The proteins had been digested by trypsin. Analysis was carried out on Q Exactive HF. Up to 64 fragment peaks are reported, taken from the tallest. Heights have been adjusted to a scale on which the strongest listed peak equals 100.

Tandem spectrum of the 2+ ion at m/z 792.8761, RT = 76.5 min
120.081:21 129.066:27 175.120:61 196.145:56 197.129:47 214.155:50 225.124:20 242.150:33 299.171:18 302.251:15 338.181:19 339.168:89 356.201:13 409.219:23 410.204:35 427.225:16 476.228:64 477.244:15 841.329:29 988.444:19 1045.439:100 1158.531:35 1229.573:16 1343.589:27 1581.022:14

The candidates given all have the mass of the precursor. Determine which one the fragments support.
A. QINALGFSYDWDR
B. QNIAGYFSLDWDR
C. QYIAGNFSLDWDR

Option A. The matched b and y ions number 8 for A, 5 for B and 2 for C.

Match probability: 99%
Peak assignments: 120.081 immonium F, 175.120 y1, 214.155 a2, 225.124 b2-NH3, 242.150 b2, 299.171 internal INA, 338.181 b3-H2O, 339.168 b3-NH3, 409.219 b4-H2O, 410.204 b4-NH3, 427.225 b4, 476.228 y3, 1045.439 y8, 1158.531 y9, 1229.573 y10, 1343.589 y11